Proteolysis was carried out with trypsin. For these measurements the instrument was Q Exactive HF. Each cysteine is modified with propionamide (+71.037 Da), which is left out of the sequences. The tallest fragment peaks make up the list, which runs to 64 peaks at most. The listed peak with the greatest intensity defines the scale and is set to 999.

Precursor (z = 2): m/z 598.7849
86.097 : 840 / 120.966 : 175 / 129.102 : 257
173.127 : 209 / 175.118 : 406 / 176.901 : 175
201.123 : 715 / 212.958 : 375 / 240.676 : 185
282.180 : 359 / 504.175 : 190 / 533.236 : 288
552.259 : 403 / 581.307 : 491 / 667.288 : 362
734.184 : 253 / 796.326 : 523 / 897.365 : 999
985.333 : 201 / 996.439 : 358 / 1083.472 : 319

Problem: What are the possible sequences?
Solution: LSVTEDGSSSSK
ID confidence: 0.99

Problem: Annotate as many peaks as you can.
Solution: 897.365 y9; 86.097 immonium L/I; 201.123 b2; 796.326 y8; 552.259 y6; 667.288 y7; 282.180 b3-H2O; 996.439 y10; 1083.472 y11; 533.236 y11-H2O(2+); 129.102 y1-H2O; 173.127 a2

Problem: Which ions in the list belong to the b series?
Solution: b2.

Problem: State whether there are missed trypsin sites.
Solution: There are none.

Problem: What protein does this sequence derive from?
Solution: tRNA pseudouridine synthase Pus10 (PUS10, F1MRD5), residues 94 to 105.